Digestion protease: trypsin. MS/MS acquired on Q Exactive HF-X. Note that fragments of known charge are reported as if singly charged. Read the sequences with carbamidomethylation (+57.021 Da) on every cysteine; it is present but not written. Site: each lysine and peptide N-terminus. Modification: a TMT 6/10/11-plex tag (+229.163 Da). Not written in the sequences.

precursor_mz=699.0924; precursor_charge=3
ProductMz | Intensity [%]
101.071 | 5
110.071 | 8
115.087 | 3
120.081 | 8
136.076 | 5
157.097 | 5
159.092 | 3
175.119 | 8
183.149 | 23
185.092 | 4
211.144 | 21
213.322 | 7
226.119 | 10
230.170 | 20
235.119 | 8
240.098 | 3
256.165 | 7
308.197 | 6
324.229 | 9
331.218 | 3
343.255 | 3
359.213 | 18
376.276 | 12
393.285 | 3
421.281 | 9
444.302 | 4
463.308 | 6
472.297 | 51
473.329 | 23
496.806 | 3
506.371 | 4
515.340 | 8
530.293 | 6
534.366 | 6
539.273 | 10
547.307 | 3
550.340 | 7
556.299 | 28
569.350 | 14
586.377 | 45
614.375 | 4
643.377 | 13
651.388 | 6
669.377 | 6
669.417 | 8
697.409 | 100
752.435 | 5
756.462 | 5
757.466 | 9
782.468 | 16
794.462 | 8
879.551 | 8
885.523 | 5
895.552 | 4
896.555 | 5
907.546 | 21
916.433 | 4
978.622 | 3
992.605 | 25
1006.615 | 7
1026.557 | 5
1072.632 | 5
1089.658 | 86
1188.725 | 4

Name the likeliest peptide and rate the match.
ELPQPLVPPLLLPHFR (confidence 0.99)

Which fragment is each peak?
697.409 -> b4 | 1089.658 -> y9 | 472.297 -> b2 | 556.299 -> y4 | 992.605 -> y8 | 183.149 -> internal-LP-CO | 211.144 -> internal-LP | 907.546 -> b6 | 230.170 -> tag ion | 359.213 -> b1 | 782.468 -> y6 | 569.350 -> b3 | 226.119 -> internal-PQ | 539.273 -> y4-NH3 | 421.281 -> internal-PPLL | 324.229 -> internal-PLL | 120.081 -> Imm-F | 235.119 -> internal-PH | 175.119 -> y1 | 879.551 -> a6 | 110.071 -> Imm-H | 669.417 -> a4 | 794.462 -> b5 | 1006.615 -> b7 | 534.366 -> internal-PPLLL | 308.197 -> internal-PPL | 669.377 -> y5 | 1072.632 -> y9-NH3 | 101.071 -> Imm-Q | 895.552 -> y7 | 444.302 -> a2 | 1188.725 -> y10 | 331.218 -> a1 | 978.622 -> a7 | 496.806 -> y8(2+)

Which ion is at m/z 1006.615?
The peak at m/z 1006.615 belongs to b7, i.e. the first 7 residues (ELPQPLV), charge 1+.

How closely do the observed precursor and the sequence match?
The mass error is -0.1 ppm, as the calculated m/z is 699.0925.

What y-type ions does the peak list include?
y1, y4, y5, y6, y7, y8, y9 and y10.